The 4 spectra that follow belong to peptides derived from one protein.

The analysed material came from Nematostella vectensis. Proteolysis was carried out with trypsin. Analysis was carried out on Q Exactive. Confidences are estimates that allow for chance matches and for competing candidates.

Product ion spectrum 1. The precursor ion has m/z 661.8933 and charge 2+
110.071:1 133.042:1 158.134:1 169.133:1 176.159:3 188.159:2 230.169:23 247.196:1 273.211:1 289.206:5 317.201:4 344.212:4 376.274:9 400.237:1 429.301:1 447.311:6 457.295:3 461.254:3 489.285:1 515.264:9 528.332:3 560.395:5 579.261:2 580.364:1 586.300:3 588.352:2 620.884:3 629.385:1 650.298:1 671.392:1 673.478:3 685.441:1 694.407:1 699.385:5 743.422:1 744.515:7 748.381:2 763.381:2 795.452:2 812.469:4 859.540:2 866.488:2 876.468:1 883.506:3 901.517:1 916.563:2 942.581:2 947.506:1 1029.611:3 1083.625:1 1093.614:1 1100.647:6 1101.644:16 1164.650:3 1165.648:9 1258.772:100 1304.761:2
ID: [TMT6plex]-SM[Oxidation]DALLAK[TMT6plex] 99%
Peak labels:
  230.169 whole tag
  376.274 y1
  515.264 b3-CH4SO
  744.515 y5
  447.311 y2
  699.385 b5-CH4SO
  560.395 y3
  289.206 a1
  812.469 b6-CH4SO
  317.201 b1
  586.300 b4-CH4SO
  883.506 b7-CH4SO
  673.478 y4
  579.261 b3
  942.581 y7-CH4SO
  763.381 b5
  859.540 y6
  429.301 y2-H2O
  876.468 b6
  650.298 b4
  947.506 b7
  400.237 b2-CH4SO

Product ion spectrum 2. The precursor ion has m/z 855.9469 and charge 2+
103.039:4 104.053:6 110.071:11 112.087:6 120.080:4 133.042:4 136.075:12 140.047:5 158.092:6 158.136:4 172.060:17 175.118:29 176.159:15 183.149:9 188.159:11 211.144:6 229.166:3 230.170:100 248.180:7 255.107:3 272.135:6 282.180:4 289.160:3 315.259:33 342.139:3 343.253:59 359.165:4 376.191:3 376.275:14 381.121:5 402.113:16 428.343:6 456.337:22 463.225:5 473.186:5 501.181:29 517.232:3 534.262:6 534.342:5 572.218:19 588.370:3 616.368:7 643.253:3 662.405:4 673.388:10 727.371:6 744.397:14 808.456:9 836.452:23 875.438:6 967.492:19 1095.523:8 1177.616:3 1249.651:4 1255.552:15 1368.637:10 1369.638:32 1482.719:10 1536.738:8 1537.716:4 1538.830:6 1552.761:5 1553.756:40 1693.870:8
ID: [TMT6plex]-LIC[Carbamidomethyl]GYMPIASSNR 99%
Peak labels:
  230.170 whole tag
  343.253 b1
  315.259 a1
  175.118 y1
  836.452 b5
  456.337 b2
  967.492 b6
  1255.552 y11
  744.397 y7
  136.075 immonium Y
  673.388 b4
  1368.637 y12
  808.456 a5
  183.149 int PI-CO
  1095.523 y10
  616.368 b3
  211.144 int PI
  272.135 y2-NH3
  112.087 immonium R-NH3
  428.343 a2
  158.092 y1-NH3
  727.371 y7-NH3
  875.438 y8
  534.262 y5
  104.053 immonium M
  463.225 y4
  381.121 int C[Carbamidomethyl]GY
  282.180 int PIA
  133.042 immonium C(cam)
  359.165 y3-NH3
  289.160 y2
  588.370 a3
  376.191 y3
  517.232 y5-NH3

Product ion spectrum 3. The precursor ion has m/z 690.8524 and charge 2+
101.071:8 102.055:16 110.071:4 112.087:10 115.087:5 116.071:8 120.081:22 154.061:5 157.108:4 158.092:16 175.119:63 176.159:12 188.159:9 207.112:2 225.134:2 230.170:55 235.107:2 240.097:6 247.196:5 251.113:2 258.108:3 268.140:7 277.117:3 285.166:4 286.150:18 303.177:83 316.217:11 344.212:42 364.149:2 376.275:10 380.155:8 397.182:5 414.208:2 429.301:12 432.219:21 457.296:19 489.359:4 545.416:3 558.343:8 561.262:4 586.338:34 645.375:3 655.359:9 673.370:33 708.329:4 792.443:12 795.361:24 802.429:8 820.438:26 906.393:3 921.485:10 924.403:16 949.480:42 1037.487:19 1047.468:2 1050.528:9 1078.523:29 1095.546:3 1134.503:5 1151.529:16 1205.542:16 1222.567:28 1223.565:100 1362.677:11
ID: [TMT6plex]-NLESFEEQR 99%
Peak labels:
  303.177 y2
  175.119 y1
  230.170 whole tag
  344.212 b1
  949.480 b6
  586.338 b3
  673.370 b4
  1078.523 b7
  820.438 b5
  795.361 y6
  120.081 immonium F
  432.219 y3
  457.296 b2
  1037.487 y8
  286.150 y2-NH3
  102.055 immonium E
  924.403 y7
  158.092 y1-NH3
  792.443 a5
  429.301 a2
  316.217 a1
  112.087 immonium R-NH3
  921.485 a6
  655.359 b4-H2O
  1050.528 a7
  101.071 immonium Q
  802.429 b5-H2O
  558.343 a3
  240.097 int EQ-H2O
  708.329 y5
  157.108 y1-H2O
  561.262 y4
  285.166 y2-H2O
  277.117 int FE
  645.375 a4
  906.393 y7-H2O
  258.108 int EQ
  414.208 y3-H2O
  235.107 int SF
  207.112 int SF-CO
  364.149 int ESF

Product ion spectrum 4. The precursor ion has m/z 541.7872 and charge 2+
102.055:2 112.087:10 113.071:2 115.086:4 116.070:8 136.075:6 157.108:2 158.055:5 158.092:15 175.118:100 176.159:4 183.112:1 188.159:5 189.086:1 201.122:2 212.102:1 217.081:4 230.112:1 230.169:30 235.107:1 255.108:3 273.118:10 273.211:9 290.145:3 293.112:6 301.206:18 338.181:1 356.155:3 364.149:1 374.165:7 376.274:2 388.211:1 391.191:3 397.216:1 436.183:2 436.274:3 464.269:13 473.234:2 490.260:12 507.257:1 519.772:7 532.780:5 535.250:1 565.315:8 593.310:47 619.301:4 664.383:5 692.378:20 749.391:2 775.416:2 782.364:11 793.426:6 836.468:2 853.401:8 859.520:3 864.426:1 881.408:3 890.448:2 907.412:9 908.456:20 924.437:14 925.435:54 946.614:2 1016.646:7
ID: [TMT6plex]-AYEVTDR 99%
Peak labels:
  175.118 y1
  593.310 b3
  230.169 whole tag
  908.456 b6
  692.378 b4
  301.206 b1
  158.092 y1-NH3
  464.269 b2
  490.260 y4
  782.364 y6
  273.118 y2-NH3
  112.087 immonium R-NH3
  273.211 a1
  565.315 a3
  374.165 y3-NH3
  793.426 b5
  293.112 int YE
  136.075 immonium Y
  532.780 precursor-H2O++
  664.383 a4
  217.081 int TD
  619.301 y5
  290.145 y2
  436.274 a2
  391.191 y3
  157.108 y1-H2O
  775.416 b5-H2O
  102.055 immonium E
  473.234 y4-NH3
  201.122 int VT
  890.448 b6-H2O
  183.112 int VT-H2O
  189.086 int TD-CO

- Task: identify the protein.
  26S proteasome regulatory subunit RPN3 (NEMVEDRAFT_v1g233482, A7SQQ7).

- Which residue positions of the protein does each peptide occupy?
  LICGYMPIASSNR (77-89), SMDALLAK (164-171), AYEVTDR (179-185), NLESFEEQR (466-474).

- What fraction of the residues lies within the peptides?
  7% coverage, from 37 of 495 residues.